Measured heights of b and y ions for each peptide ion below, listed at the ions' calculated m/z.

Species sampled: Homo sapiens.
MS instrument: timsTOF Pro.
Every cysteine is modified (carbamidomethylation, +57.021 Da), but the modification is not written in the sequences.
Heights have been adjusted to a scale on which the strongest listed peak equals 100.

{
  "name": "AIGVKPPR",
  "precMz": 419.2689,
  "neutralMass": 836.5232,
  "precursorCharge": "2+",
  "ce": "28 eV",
  "peaks": {"242.15": [29, "b3"],"369.22": [41, "y3"],"497.32": [35, "y4"],"596.39": [58, "y5"],"653.41": [100, "y6"]}
}

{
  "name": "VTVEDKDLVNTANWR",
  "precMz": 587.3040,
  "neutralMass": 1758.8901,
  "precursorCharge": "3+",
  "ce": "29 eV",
  "peaks": {"475.24": [60, "y3"],"544.26": [63, "b5"],"546.28": [50, "y4"],"557.29": [20, "b10²⁺"],"647.33": [80, "y5"],"672.36": [33, "b6"],"700.36": [40, "b13²⁺"],"730.86": [18, "y12²⁺"],"761.37": [100, "y6"],"780.39": [80, "y13²⁺"],"787.38": [37, "b7"],"830.92": [35, "y14²⁺"],"860.44": [26, "y7"],"900.47": [40, "b8"],"973.52": [39, "y8"],"999.54": [98, "b9"],"1088.55": [56, "y9"],"1113.58": [27, "b10"],"1331.67": [17, "y11"],"1460.71": [26, "y12"]}
}

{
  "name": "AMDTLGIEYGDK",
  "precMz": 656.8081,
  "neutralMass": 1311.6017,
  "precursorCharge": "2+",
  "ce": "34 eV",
  "peaks": {"319.16": [51, "y3"],"419.16": [23, "b4"],"482.22": [58, "y4"],"589.27": [60, "b6"],"611.27": [20, "y5"],"724.35": [11, "y6"],"781.37": [100, "y7"],"894.46": [43, "y8"],"995.50": [29, "y9"],"1110.53": [28, "y10"],"1241.57": [48, "y11"]}
}

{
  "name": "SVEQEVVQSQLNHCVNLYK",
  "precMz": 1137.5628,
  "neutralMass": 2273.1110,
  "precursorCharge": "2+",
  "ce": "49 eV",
  "peaks": {"537.30": [24, "y4"],"573.25": [41, "b5"],"672.32": [100, "b6"],"771.39": [67, "b7"],"899.45": [53, "b8"],"1047.50": [45, "y8"],"1160.59": [49, "y9"],"1227.62": [24, "b11"]}
}

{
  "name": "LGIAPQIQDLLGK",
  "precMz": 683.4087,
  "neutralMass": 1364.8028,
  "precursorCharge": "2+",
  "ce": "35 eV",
  "peaks": {"545.33": [66, "y5"],"673.39": [50, "y6"],"786.47": [97, "y7"],"914.53": [52, "y8"],"1011.58": [69, "y9"],"1049.60": [51, "b10"],"1082.62": [100, "y10"]}
}